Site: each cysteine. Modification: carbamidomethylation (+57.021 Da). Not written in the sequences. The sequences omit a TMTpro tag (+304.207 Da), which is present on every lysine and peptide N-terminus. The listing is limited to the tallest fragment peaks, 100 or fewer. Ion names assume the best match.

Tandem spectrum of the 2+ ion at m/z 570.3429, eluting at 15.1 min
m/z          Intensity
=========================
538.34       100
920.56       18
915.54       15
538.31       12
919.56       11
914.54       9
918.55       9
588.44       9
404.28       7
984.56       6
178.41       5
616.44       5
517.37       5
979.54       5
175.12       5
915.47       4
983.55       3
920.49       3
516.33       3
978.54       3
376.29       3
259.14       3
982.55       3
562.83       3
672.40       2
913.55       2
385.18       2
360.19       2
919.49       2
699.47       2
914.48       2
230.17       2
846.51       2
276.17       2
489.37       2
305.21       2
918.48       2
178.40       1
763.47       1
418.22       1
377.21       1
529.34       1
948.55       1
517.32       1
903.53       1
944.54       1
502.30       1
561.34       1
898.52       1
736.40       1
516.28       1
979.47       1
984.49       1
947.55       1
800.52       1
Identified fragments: 175.12 (y1), 276.17 (y2), 377.21 (y3), 736.40 (y6), 404.28 (b1), 517.37 (b2), 616.44 (b3), 763.47 (b4), 259.14 (y2-NH3), 360.19 (y3-NH3), 672.40 (y6-CH4SO), 699.47 (b4-CH4SO), 800.52 (b5-CH4SO), 846.51 (b5-H2O), 947.55 (b6-H2O), 376.29 (a1), 489.37 (a2), 588.44 (a3), 538.34 (p-CH4SO²⁺), 561.34 (p-H2O²⁺), 305.21 (intact tag)
Candidates, best first:
* VIVM[Oxidation]TTR | high
PTMs: oxidation on M4 | Theoretical neutral mass: 1138.6705 Da | Precursor error: +0.7 ppm | Share of listed intensity explained: 53% | Backbone bonds with an ion: 6 of 6 | Observed mass: 1138.671 Da

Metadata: The biological source of the sample is Homo sapiens. Recorded for this sample: strain: HCT116; material: cell lysate; extract: soluble fraction after 48-58 °C heat gradient; multiplexed treatments: water control, O-acetyl-ADP-ribose, ADP-ribose, nicotinamide, NAD, AMP (1 mM each). Protein cleavage by trypsin. Which instrument and fragmentation? Orbitrap Fusion Lumos and HCD.